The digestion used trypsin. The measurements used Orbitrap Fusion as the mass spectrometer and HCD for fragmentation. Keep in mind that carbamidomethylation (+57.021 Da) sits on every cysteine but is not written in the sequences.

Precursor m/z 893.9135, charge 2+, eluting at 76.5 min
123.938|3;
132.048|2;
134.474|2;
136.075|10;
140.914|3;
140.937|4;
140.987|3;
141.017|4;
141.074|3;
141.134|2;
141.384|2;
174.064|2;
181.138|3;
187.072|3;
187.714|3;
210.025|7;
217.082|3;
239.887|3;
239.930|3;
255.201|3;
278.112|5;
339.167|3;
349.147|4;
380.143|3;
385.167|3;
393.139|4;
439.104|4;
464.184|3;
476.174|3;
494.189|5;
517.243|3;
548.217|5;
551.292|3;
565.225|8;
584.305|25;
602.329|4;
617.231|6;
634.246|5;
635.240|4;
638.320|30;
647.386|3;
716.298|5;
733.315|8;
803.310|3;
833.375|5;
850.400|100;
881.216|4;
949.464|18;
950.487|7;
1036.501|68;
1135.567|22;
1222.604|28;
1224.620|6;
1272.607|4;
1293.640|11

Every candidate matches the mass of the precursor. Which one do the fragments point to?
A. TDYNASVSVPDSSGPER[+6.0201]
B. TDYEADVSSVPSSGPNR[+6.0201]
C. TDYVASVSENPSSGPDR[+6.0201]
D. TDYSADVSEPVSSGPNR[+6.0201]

A

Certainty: confident
Fragment ions: imm. Y 136.075 | y1 181.138 | b2 217.082 | int(YN) 278.112 | b3 380.143 | int(DYN) 393.139 | b4-H2O 476.174 | b4 494.189 | y5 551.292 | b5 565.225 | b6-H2O 634.246 | y6 638.320 | b7-H2O 733.315 | y8-NH3 833.375 | y8 850.400 | y9 949.464 | y10 1036.501 | y11 1135.567 | y12 1222.604 | y13 1293.640